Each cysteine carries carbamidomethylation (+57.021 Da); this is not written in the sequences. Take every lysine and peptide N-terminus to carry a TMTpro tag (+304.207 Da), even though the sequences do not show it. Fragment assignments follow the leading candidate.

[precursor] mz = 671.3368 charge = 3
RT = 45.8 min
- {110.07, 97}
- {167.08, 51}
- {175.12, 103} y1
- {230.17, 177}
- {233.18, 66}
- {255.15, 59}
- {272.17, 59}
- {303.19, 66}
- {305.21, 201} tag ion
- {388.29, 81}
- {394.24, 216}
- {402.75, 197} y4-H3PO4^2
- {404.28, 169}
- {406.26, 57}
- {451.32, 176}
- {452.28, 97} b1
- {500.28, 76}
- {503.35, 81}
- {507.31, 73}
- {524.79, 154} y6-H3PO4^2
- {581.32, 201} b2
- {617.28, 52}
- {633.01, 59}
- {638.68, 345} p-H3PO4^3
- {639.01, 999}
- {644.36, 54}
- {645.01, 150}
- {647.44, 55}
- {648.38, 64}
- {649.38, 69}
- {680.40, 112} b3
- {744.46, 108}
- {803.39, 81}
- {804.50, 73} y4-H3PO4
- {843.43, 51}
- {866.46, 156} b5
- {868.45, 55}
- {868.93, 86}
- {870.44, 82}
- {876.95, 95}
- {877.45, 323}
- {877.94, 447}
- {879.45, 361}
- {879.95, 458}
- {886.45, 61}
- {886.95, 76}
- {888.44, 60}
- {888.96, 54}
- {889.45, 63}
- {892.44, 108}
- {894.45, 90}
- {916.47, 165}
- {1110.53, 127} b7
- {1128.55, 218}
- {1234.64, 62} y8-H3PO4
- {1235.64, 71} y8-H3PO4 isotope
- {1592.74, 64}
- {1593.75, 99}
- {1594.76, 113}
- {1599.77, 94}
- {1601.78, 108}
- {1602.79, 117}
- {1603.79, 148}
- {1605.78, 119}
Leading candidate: FEVADEDKQS(ph)R 99%
Modifications: phosphorylation on S10; Molecular formula: C71[13C]14H137N18[15N]4O31P; Theoretical neutral mass: 2010.9909 Da; Intensity explained: 22%; Bonds covered: 6 of 10; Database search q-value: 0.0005; Protein: Transmembrane protein 134 (TMEM134, Q9H6X4); Neutral mass: 2010.989 Da

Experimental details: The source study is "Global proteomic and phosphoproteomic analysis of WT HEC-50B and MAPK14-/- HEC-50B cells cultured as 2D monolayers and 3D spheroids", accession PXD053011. The analysed material came from Homo sapiens. Sample conditions: strain: HEC-50B; material: cells; time: 12 days culture; extract: phosphopeptides (Fe-NTA enrichment); mixed conditions: wild type and MAPK14 knockout, 2D monolayer and 3D spheroid; fraction: 2. Digestion enzyme: trypsin. Instrument and fragmentation method: Orbitrap Exploris 480, HCD.